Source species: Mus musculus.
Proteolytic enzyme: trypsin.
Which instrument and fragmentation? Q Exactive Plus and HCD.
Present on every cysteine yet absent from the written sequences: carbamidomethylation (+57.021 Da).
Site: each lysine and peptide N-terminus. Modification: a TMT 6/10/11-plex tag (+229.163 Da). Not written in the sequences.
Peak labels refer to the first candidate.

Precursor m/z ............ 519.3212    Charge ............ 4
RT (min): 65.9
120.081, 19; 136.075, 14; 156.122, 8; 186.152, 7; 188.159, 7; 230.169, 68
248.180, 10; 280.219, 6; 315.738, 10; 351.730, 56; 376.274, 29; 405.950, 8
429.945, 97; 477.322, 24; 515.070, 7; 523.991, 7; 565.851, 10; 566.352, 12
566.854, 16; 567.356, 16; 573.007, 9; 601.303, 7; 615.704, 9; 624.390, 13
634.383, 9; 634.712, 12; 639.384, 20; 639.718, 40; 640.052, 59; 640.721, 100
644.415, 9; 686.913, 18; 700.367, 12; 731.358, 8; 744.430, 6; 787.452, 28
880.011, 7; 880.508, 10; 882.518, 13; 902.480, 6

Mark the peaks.
376.274 [y1], 477.322 [y2], 624.390 [y3], 787.452 [y4], 902.480 [y5], 686.913 [y7++], 744.430 [y8++], 351.730 [b2++], 644.415 [b5++], 429.945 [b5+++], 515.070 [p-NH3++++], 120.081 [F immonium], 136.075 [Y immonium], 230.169 [intact tag]

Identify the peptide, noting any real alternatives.
KDLKDYFTK [near certain]

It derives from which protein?
Heterogeneous nuclear ribonucleoprotein A/B (Hnrnpab, Q99020), residues 89 to 97.

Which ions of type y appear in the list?
y1, y2, y3, y4, y5, y7 and y8.